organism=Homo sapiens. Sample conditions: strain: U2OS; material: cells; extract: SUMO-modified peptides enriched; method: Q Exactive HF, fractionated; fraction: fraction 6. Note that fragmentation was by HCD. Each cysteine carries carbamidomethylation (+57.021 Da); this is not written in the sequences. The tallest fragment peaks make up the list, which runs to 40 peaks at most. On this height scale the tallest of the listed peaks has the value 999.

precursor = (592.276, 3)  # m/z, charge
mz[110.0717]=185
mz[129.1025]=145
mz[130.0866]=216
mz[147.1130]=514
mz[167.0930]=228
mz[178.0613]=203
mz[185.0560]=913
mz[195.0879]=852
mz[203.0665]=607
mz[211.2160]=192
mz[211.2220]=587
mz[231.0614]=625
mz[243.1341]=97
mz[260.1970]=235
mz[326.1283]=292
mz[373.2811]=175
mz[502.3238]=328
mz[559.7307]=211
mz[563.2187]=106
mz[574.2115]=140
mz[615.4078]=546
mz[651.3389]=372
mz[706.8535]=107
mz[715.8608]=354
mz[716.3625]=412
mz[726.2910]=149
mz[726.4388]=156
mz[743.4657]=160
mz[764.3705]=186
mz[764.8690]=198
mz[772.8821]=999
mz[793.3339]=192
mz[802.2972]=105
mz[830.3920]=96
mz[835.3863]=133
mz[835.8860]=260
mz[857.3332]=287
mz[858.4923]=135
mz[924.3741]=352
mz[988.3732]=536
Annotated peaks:
147.11 → y1
260.20 → y2
373.28 → y3
502.32 → y4
615.41 → y5
743.47 → y6
858.49 → y7
651.34 → y11^2
715.86 → y12^2
772.88 → y13^2
830.39 → y14^2
231.06 → b2
802.30 → b7
129.10 → y1-H2O
130.09 → y1-NH3
726.44 → y6-NH3
706.85 → y12-H2O^2
764.37 → y13-NH3^2
203.07 → a2
243.13 → int. LE
716.36 → y12^2 13C
764.87 → y13-NH3^2 13C
Sequence: DDNEDRGDDQLELIK (very high, 99%)
Chemical formula: C71H115N21O32
Matched intensity: 54%
Bonds covered: 12 of 14
Observed mass: 1773.806 Da
Residues whose order the peaks leave open: D5-G7